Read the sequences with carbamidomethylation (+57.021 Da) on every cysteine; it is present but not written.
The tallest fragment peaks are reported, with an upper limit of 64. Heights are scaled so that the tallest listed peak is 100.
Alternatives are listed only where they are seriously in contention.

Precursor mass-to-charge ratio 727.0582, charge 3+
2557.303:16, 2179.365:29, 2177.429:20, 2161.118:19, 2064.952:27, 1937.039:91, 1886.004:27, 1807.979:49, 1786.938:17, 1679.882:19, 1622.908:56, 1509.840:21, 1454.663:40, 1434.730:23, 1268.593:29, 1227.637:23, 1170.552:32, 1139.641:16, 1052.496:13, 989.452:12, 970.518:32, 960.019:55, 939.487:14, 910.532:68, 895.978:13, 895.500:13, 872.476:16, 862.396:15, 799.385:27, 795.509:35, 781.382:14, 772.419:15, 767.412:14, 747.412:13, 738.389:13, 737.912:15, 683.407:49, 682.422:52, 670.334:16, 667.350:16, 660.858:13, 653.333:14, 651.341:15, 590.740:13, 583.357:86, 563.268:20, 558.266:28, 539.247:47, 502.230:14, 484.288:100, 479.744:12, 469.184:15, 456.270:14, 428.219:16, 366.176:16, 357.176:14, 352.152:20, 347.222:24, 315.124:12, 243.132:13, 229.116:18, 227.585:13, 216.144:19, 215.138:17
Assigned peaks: {"a2": 215.138, "EV internal": 229.116, "b2": 243.132, "y3": 347.222, "LEN internal": 357.176, "b4-NH3": 469.184, "y4": 484.288, "b5-H2O": 539.247, "y5": 583.357, "b6": 670.334, "y6": 682.422, "b7-H2O": 781.382, "y7": 795.509, "b7": 799.385, "y16-H2O(2+)": 895.500, "y16-NH3(2+)": 895.978, "y8": 910.532, "y17-H2O(2+)": 960.019, "b10": 1170.552, "y13": 1509.840, "y14": 1622.908, "y16": 1807.979, "y17": 1937.039}
Leading candidate: ELENALEKNEVDLVVHSLK (confidence 99%)
PTMs: none | Precursor mass error: -0.2 ppm | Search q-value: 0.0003 | Protein match: Porphobilinogen deaminase (Hmbs, P22907) | Protein positions: 80-98 | Organism: Mus musculus | Measured neutral mass: 2178.153 Da | Order not fixed by the main ion series: E1-L2, N4-A5, K8-E10, S17-K19

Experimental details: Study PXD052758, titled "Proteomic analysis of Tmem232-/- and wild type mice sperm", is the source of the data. The origin of the sample is Mus musculus. Conditions of this sample: material: sperm from caudal epididymis; time: 8 weeks old; multiplexed genotypes: Tmem232 knockout and wild type. Peptides were produced with trypsin as the protease. The peptides were measured on timsTOF Pro. These are deconvoluted peaks, so an ion of higher charge, the precursor included, can appear at its 1+ m/z.